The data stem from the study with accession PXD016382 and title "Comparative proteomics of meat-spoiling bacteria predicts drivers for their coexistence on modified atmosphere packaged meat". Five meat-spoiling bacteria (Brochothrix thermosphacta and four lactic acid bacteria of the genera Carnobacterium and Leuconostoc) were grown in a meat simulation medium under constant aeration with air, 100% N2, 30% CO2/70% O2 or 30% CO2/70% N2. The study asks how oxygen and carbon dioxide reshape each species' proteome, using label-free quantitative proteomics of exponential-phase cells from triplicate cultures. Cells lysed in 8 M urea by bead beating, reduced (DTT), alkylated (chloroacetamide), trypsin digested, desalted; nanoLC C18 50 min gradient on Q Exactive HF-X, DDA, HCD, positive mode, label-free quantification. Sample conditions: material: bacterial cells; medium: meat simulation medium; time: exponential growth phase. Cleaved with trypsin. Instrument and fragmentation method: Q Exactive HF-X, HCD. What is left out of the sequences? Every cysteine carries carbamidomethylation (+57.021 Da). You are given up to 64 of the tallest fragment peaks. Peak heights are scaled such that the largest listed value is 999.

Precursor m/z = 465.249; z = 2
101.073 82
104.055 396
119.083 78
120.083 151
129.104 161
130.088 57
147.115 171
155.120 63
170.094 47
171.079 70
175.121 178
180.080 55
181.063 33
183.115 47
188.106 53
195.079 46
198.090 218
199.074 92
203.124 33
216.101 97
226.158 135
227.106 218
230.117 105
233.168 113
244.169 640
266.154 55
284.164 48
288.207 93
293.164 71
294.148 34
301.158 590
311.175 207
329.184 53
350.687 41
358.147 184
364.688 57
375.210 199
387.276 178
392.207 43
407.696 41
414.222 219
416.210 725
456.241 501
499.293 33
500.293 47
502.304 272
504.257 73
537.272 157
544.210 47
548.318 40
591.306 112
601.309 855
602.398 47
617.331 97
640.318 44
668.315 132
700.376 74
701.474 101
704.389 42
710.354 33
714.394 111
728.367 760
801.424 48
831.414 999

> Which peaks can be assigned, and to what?
147.115 = y1 +K | 244.169 = y2 +P | 375.210 = y3 +M | 504.257 = y4 +E | 601.309 = y5 +P | 301.158 = y5^2+ | 714.394 = y6 +I | 801.424 = y7 +S | 216.101 = b2 +QS | 329.184 = b3 +I | 129.104 = y1-H2O | 130.088 = y1-NH3 | 226.158 = y2-H2O | 198.090 = b2-H2O | 199.074 = b2-NH3 | 311.175 = b3-H2O | 537.272 = b5-H2O | 668.315 = b6-H2O | 101.073 = a1 | 188.106 = a2 | 456.241 = prec-H2O^2+ | 227.106 = PE internal | 358.147 = PEM internal | 104.055 = immonium M

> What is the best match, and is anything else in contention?
  QSIPEMPK, confident